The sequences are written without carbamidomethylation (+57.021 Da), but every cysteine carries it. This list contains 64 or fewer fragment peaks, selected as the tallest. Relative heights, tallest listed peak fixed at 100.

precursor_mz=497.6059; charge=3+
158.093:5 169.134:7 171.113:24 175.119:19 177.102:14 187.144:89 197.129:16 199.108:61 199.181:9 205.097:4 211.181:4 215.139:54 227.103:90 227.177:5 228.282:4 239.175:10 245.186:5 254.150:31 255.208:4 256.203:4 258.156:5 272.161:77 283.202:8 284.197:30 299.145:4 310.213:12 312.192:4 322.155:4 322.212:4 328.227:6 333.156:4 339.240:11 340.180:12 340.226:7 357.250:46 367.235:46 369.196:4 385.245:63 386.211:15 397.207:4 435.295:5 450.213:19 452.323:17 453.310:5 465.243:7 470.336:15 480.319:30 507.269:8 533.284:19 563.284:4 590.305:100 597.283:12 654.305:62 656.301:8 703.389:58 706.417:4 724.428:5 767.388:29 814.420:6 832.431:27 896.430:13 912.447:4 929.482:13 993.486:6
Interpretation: TLGILPEIGFQM(+15.99)R
ID confidence: 0.99
Chemical formula: C67H111N17O19S
Theoretical neutral mass: 1489.7963 Da
Bond coverage: 11 of 12
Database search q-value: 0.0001
Residues the ladder does not order: T1-L2
Peak identities:
- 175.119: y1 +R
- 322.155: y2 +M(+15.99)
- 450.213: y3 +Q
- 597.283: y4 +F
- 299.145: y4++
- 654.305: y5 +G
- 767.388: y6 +I
- 896.430: y7 +E
- 993.486: y8 +P
- 215.139: b2 +TL
- 272.161: b3 +G
- 385.245: b4 +I
- 724.428: b7 +LPE
- 158.093: y1-NH3
- 258.156: y2-CH4SO
- 533.284: y4-CH4SO
- 590.305: y5-CH4SO
- 703.389: y6-CH4SO
- 832.431: y7-CH4SO
- 929.482: y8-CH4SO
- 197.129: b2-H2O
- 254.150: b3-H2O
- 367.235: b4-H2O
- 480.319: b5-H2O
- 706.417: b7-H2O
- 187.144: a2
- 357.250: a4
- 171.113: internal LG
- 177.102: internal GF-CO
- 199.108: internal PE-CO
- 199.181: internal IL-CO
- 205.097: internal GF
- 227.103: internal PE
- 227.177: internal IL
- 284.197: internal LGI
- 333.156: internal GFQ
- 397.207: internal PEIG

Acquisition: Sample origin: Bombyx mori. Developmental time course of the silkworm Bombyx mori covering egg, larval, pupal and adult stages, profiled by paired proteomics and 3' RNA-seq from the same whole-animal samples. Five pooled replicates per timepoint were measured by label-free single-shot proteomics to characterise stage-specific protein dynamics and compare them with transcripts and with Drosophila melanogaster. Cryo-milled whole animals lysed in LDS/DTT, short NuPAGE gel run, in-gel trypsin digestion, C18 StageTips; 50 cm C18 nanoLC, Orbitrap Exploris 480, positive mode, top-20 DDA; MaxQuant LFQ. The sample: material: whole animal; time: egg, freshly laid (white); stage: egg. Proteolytic enzyme: trypsin. Spectra were acquired by HCD fragmentation; the instrument was Orbitrap Exploris 480.